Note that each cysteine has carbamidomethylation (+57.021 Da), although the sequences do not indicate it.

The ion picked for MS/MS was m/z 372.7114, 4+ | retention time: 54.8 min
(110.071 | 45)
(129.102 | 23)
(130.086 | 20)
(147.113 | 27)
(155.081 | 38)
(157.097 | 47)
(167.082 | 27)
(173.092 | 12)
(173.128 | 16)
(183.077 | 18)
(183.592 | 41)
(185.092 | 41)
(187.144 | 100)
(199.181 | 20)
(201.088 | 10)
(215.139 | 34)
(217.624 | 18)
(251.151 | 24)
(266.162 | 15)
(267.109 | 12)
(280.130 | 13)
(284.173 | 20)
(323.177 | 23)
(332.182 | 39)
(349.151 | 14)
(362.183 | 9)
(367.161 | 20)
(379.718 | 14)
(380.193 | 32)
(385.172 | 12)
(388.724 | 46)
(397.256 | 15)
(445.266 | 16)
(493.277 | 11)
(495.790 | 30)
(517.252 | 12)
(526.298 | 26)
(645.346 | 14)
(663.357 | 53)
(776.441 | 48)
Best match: EAPSITIIHELHK
Match probability: 0.99
Other candidates: nothing close
Formula: C67H110N18O20
Calculated monoisotopic mass: 1486.8144 Da
Precursor error: +1.4 ppm
Bonds covered: 10 of 12
Protein: UDP-glucose 6-dehydrogenase (GQ588_09945, A0A857DJF3)
Measured neutral mass: 1486.816 Da
Labelled peaks:
(110.071 | 45) [H immonium]
(129.102 | 23) [y1-H2O]
(130.086 | 20) [y1-NH3]
(147.113 | 27) [y1]
(155.081 | 38) [?]
(157.097 | 47) [PS-CO internal]
(167.082 | 27) [PS-H2O internal]
(173.092 | 12) [a2]
(173.128 | 16) [?]
(183.077 | 18) [b2-H2O]
(183.592 | 41) [?]
(185.092 | 41) [PS internal]
(187.144 | 100) [IT-CO internal]
(199.181 | 20) [?]
(201.088 | 10) [b2]
(215.139 | 34) [IT internal]
(217.624 | 18) [?]
(251.151 | 24) [IH internal]
(266.162 | 15) [y2-H2O]
(267.109 | 12) [HE internal]
(280.130 | 13) [b3-H2O]
(284.173 | 20) [y2]
(323.177 | 23) [y5-H2O 2+]
(332.182 | 39) [y5 2+]
(349.151 | 14) [?]
(362.183 | 9) [IHE-H2O internal]
(367.161 | 20) [b4-H2O]
(379.718 | 14) [y6-H2O 2+]
(380.193 | 32) [IHE internal]
(385.172 | 12) [b4]
(388.724 | 46) [y6 2+]
(397.256 | 15) [y3]
(445.266 | 16) [y7 2+]
(493.277 | 11) [IIHE internal]
(495.790 | 30) [y8 2+]
(517.252 | 12) [HELH internal]
(526.298 | 26) [y4]
(645.346 | 14) [y5-H2O]
(663.357 | 53) [y5]
(776.441 | 48) [y6]

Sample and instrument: Sample: Dehalobacter restrictus. For digestion, trypsin was used. Spectra were recorded on Orbitrap Exploris 480 using HCD fragmentation.